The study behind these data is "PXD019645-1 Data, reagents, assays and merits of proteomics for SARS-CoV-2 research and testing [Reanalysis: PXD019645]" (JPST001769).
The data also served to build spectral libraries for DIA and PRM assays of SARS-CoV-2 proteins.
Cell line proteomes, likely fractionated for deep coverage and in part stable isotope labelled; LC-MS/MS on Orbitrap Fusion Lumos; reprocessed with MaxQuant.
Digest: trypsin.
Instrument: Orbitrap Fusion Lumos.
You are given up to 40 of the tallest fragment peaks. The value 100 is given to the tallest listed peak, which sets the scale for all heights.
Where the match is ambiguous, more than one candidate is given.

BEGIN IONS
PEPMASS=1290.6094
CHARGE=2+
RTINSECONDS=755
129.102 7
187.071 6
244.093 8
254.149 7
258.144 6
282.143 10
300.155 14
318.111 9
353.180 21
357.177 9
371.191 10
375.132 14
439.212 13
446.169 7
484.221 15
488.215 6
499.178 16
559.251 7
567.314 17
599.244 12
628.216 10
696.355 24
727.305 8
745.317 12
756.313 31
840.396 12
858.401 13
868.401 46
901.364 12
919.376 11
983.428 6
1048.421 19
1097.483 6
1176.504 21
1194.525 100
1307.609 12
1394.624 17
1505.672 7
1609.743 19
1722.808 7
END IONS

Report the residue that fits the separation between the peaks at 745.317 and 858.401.
Taking the difference yields 113.084, in agreement with leucine or isoleucine (L/I), residue mass 113.084.

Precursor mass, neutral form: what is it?
2579.204 Da, found by subtracting 1.00728 from the m/z and multiplying the difference by 2.

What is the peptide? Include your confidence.
1. EGIAMDQLLSQSLPNDGDEKYEK	0.99

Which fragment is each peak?
1194.525 [y(10)], 868.401 [y(7)], 696.355 [y(5)], 353.180 [b(4)-H2O], 1176.504 [y(10)-H2O], 1609.743 [y(14)], 567.314 [y(4)], 499.178 [internal-PNDGD], 484.221 [b(5)-H2O], 375.132 [internal-MDQ], 300.155 [b(3)], 858.401 [b(8)], 840.396 [b(8)-H2O], 1307.609 [y(11)], 745.317 [b(7)], 599.244 [b(6)-H2O], 371.191 [b(4)], 628.216 [internal-PNDGDE], 282.143 [b(3)-H2O], 318.111 [internal-AMD], 357.177 [internal-DQL], 244.093 [internal-DQ], 727.305 [b(7)-H2O], 1722.808 [y(15)], 446.169 [internal-AMDQ], 1505.672 [y(13)-NH3], 129.102 [y(1)-H2O], 187.071 [b(2)], 983.428 [y(8)], 488.215 [internal-MDQL], 258.144 [y(2)-H2O]

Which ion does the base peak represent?
m/z 1194.525 is identified as y(10), representing the last 10 residues (PNDGDEKYEK), charge 1+.